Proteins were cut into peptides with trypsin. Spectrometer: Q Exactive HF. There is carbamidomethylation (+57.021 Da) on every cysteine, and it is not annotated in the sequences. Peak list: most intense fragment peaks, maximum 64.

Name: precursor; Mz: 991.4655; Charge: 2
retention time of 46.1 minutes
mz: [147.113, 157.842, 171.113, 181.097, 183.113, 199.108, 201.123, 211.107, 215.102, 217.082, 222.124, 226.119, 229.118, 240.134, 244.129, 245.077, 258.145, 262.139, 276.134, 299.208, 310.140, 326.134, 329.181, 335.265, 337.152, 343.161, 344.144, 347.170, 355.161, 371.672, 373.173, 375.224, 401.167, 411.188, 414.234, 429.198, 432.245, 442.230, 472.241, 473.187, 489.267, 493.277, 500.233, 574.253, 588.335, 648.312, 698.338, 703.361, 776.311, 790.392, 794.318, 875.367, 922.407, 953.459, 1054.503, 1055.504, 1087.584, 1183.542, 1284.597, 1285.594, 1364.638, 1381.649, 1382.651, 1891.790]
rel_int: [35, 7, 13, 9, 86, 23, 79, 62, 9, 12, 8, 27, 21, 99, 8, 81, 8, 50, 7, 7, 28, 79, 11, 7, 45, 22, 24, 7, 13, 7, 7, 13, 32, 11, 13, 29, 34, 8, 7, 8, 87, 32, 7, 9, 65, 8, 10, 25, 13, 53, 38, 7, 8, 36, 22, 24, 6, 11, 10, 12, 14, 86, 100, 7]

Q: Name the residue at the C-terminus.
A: K = lysine.

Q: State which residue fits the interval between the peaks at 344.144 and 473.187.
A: For a gap of 129.043, the match is glutamate (E), with residue mass 129.043.

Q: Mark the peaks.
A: 147.113 = y1 +K, 262.139 = y2 +D, 375.224 = y3 +L, 432.245 = y4 +G, 489.267 = y5 +G, 588.335 = y6 +V, 703.361 = y7 +D, 790.392 = y8 +S, 953.459 = y9 +Y, 1054.503 = y10 +T, 1183.542 = y11 +E, 1284.597 = y12 +T, 1381.649 = y13 +P, 229.118 = b2 +EV, 344.144 = b3 +D, 473.187 = b4 +E, 698.338 = b6 +KP, 244.129 = y2-H2O, 414.234 = y4-H2O, 472.241 = y5-NH3, 211.107 = b2-H2O, 326.134 = b3-H2O, 201.123 = a2, 171.113 = internal-GL, 181.097 = internal-PT-H2O, 199.108 = internal-PT, 215.102 = internal-VD, 217.082 = internal-DE-CO, 240.134 = internal-EK-H2O, 245.077 = internal-DE, 258.145 = internal-EK, 343.161 = internal-GGLD, 355.161 = internal-DEK-H2O, 373.173 = internal-DEK, 429.198 = internal-PTET, 1055.504 = y10 13C, 1285.594 = y12 13C, 1382.651 = y13 13C

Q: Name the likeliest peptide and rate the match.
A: EVDEKPTETYSDVGGLDK
Probability correct: 0.99

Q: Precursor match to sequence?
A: From the calculated m/z, 991.4655, an error of 0.0 ppm follows.

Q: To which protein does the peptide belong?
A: 26S proteasome regulatory subunit 6A (RPT5, P33297), residues 171 to 188.

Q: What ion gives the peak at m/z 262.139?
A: You are looking at y2 at m/z 262.139, which corresponds to the last 2 residues (DK), charge 1+.

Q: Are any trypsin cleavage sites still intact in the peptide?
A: Count: 0.